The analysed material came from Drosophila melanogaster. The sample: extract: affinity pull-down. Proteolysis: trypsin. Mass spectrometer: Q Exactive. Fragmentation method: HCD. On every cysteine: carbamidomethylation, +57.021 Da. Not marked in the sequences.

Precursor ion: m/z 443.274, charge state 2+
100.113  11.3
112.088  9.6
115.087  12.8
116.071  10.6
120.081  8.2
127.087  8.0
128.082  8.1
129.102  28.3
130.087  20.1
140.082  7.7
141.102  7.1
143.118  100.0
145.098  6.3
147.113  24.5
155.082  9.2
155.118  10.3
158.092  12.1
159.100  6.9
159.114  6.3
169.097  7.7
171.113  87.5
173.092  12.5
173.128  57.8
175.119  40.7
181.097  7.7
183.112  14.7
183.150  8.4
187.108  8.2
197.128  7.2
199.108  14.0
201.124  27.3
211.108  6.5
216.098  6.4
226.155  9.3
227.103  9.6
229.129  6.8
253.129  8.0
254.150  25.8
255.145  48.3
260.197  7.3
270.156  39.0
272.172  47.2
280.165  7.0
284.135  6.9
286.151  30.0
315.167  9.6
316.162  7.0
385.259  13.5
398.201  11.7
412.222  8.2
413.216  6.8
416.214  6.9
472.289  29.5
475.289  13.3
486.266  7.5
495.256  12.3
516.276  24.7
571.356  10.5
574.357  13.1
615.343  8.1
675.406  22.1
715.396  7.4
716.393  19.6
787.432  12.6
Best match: LPTVNTIK 90%
Modified residues: none; Chemical formula: C40H72N10O12; Calculated mass: 884.5331 Da; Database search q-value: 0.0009; Source protein: Alanine--glyoxylate aminotransferase (Agxt, Q9W3Z3); Protein positions: 314-321; Organism: Drosophila melanogaster; Observed mass: 884.533 Da; Order not shown by the fragments: L1-P2, N5-T6
Interpreted peaks: 129.102 y1-H2O; 130.087 y1-NH3; 147.113 y1; 183.150 a2; 260.197 y2; 475.289 y4; 574.357 y5; 675.406 y6